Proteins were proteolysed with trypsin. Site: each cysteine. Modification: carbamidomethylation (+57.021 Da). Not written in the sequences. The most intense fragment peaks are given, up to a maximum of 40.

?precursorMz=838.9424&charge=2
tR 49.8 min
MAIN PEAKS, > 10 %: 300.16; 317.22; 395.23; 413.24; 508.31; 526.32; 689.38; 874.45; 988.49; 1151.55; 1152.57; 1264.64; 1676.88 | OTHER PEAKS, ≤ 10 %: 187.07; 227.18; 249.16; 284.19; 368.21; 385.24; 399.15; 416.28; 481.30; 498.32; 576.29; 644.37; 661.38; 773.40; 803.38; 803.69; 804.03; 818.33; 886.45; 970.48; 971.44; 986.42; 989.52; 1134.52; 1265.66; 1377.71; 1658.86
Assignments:
mz,ion
187.07,b2
300.16,b3
317.22,y3
385.24,a4
395.23,b4-H2O
413.24,b4
416.28,y4
498.32,a5
508.31,b5-H2O
526.32,b5
576.29,y10++
644.37,y6
661.38,a6
689.38,b6
773.40,y7
874.45,y8
886.45,b8-H2O
970.48,y9-H2O
988.49,y9
1134.52,y10-NH3
1151.55,y10
1152.57,y10 13C
1264.64,y11
1265.66,y11 13C
1377.71,y12
1676.88,p
Suggested sequence: EGLLLYNTENNVGLK
Confidence in the match: near certain
Chemical formula: C74H121N19O25
Precursor error: -4.7 ppm
Intensity explained: 88%
Bond coverage: 10 of 14
Observed mass: 1675.870 Da